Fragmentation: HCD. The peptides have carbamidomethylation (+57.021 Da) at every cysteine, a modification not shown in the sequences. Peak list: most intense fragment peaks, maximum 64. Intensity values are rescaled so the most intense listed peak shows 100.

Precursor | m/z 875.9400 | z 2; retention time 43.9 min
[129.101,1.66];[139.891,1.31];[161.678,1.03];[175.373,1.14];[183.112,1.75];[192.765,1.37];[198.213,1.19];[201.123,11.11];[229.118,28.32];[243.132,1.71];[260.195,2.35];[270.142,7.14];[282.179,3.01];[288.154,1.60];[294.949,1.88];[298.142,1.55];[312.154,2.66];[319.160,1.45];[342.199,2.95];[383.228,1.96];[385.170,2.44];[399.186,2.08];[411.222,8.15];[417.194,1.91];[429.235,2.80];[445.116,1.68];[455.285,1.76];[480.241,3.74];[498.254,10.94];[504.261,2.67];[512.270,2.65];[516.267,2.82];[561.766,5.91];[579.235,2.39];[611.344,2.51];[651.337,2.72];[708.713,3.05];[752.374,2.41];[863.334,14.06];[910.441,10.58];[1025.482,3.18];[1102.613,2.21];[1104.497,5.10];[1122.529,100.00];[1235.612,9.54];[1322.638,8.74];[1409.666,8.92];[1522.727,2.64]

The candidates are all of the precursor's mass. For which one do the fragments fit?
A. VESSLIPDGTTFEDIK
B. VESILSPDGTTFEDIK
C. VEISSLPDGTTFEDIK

The answer is VEISSLPDGTTFEDIK, option C.

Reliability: very strong, 99%
Peaks accounted for:
y1-H2O	129.10
a2	201.12
b2	229.12
int. EI	243.13
y2	260.20
int. ISS-H2O	270.14
int. ISS	288.15
b3	342.20
b4-H2O	411.22
int. EISS	417.19
b4	429.24
b5-H2O	498.25
y4	504.26
b5	516.27
y10 2+	561.77
b6-H2O	611.34
y5	651.34
y6	752.37
y8	910.44
y9	1025.48
y10-H2O	1104.50
y10	1122.53
y11	1235.61
y12	1322.64
y13	1409.67
y14	1522.73